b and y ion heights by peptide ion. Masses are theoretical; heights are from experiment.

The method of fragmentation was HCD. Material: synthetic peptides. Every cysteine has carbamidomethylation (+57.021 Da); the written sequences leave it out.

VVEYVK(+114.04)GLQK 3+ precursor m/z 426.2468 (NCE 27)
147.113 26 y1+
199.144 52 b2+
275.171 14 y2+
328.187 20 b3+
344.211 12 y5++
388.255 7 y3+
393.745 19 y6++
445.277 100 y4+
475.277 24 y7++
491.250 15 b4+
539.798 11 y8++
589.332 13 y9++
687.415 65 y5+
786.483 37 y6+
949.547 25 y7+
1078.589 4 y8+

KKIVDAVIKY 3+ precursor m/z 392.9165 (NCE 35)
129.102 100 b2++
182.081 11 y1+
257.197 4 b2+
261.668 3 y4++
292.692 1 b5++
297.186 3 y5++
310.176 41 y2+
370.281 4 b3+
423.260 19 y3+
469.350 5 b4+
522.329 6 y4+
584.377 3 b5+
593.366 3 y5+
655.414 9 b6+
708.393 2 y6+
754.482 3 b7+

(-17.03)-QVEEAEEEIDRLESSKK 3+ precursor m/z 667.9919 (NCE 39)
147.113 84 y1+
211.108 100 b2+
275.208 36 y2+
340.150 76 b3+
362.240 20 y3+
424.253 13 y7++
449.272 37 y4+
469.193 26 b4+
481.767 11 y8++
538.309 20 y9++
540.230 6 b5+
578.314 8 y5+
602.830 26 y10++
667.352 43 y11++
691.398 6 y6+
731.873 36 y12++
767.391 50 y13++
831.913 18 y14++
847.500 15 y7+
896.434 5 y15++
962.527 11 y8+
1075.611 10 y9+
1204.653 8 y10+
1333.696 8 y11+
1462.738 2 y12+

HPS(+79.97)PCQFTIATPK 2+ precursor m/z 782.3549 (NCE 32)
147.113 28 y1+
235.119 100 b2+
244.166 87 y2+
345.213 15 y3+
416.250 7 y4+
518.191 8 b8++
581.800 10 y10++
630.382 8 y6+
713.825 17 y12++
777.451 6 y7+
787.259 9 b6+
905.509 7 y8+
934.328 7 b7+
1065.540 7 y9+
1162.593 25 y10+
1219.497 9 b10+
1329.591 9 y11+